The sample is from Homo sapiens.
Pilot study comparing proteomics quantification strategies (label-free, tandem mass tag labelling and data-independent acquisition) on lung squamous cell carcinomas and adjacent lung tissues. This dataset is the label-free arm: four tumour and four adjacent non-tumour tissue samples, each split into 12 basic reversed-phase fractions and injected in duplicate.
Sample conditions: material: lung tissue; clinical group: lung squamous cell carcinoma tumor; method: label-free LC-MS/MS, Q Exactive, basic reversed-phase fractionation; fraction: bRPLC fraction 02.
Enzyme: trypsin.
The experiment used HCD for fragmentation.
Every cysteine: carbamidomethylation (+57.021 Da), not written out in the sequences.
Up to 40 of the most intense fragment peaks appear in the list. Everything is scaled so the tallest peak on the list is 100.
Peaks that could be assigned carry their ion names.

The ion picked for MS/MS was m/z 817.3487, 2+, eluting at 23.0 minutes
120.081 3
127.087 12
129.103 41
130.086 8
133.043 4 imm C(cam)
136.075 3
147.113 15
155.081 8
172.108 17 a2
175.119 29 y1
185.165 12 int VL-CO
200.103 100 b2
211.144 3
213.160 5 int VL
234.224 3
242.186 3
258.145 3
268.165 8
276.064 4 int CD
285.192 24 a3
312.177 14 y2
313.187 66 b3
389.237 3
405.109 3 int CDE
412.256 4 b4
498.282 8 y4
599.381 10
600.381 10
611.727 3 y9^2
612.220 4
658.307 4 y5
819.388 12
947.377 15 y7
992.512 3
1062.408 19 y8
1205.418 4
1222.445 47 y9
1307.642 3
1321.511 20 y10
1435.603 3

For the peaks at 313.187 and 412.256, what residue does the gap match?
The step is 99.069; valine (V) has residue mass 99.068 and matches it.

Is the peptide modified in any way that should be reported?
Yes, namely carbamylation on the N-terminus.

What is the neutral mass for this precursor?
The calculation (m/z − 1.00728) × 2 returns 1632.683 Da.

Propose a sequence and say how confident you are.
(carb)-GVLVCDECCSVHR
Probability correct: 99%

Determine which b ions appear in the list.
b2, b3 and b4.